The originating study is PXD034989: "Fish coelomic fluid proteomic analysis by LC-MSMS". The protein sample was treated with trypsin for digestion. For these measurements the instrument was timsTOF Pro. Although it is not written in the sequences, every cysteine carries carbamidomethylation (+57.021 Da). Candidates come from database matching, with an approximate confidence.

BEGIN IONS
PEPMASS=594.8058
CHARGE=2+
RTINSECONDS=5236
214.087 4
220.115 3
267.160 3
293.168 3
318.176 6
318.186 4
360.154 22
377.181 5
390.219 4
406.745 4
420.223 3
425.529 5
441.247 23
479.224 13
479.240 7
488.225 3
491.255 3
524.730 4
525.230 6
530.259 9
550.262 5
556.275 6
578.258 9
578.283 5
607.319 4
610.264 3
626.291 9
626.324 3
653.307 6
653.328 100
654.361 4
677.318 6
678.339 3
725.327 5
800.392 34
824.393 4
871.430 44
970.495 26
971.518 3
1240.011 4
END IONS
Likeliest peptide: AFVAFPDFFK
Confidence in the match: very strong, 99%
Modified residues: none
Formula: C62H81N11O13
Bond coverage: 6 of 9
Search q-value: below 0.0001
Neutral mass: 1187.597 Da
Residues the ladder does not order: A1-F2, F8-K10
Ion assignments:
441.247,y3
556.275,y4
653.328,y5
800.392,y6
871.430,y7
970.495,y8
318.176,b3
360.154,FPD internal